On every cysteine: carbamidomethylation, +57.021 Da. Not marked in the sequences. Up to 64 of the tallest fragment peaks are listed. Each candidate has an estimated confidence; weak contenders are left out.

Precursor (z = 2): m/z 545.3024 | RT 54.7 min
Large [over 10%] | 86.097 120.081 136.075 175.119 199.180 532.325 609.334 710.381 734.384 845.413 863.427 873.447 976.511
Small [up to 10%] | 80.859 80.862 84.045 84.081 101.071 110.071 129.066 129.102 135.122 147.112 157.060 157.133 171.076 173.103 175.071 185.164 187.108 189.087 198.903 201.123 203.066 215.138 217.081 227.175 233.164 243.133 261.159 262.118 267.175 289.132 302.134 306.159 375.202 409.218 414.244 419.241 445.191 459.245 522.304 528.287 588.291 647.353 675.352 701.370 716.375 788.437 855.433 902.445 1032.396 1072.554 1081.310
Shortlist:
* LLESDLIMR: 99%
Elemental formula: C47H84N12O15S | Theoretical neutral mass: 1088.5900 Da | Precursor mass error: +0.2 ppm | Matched intensity: 62% | Backbone bonds with an ion: 8 of 8 | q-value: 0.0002 | Source protein: GST N-terminal domain-containing protein (A0A5K4F3L7) | Protein positions: 76-84 | Measured neutral mass: 1088.590 Da
Fragment ions: 86.10 Imm-L/I; 863.43 y7; 199.18 a2; 734.38 y6; 532.33 y4; 976.51 y8; 175.12 y1; 845.41 y7-H2O; 227.18 b2; 647.35 y5; 84.05 Imm-E-H2O; 217.08 internal ES; 203.07 internal SD; 175.07 internal SD-CO; 189.09 internal ES-CO; 243.13 internal LE; 306.16 y2; 419.24 y3; 289.13 y2-NH3; 215.14 internal LE-CO; 445.19 internal LESD; 716.38 y6-H2O
Probable co-eluting peptide: IFQDGGISNLEFHR [z=3] - 261.16 b2; 459.25 y3; 588.29 y4; 701.37 y5; 902.45 y7; 1072.55 y9

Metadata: This sample is of Schistosoma mansoni origin. Conditions of this sample: material: esophageal fragment of adult worm; time: adult, 45 days after mouse infection. Digestion protease: trypsin. The instrument was Q Exactive HF.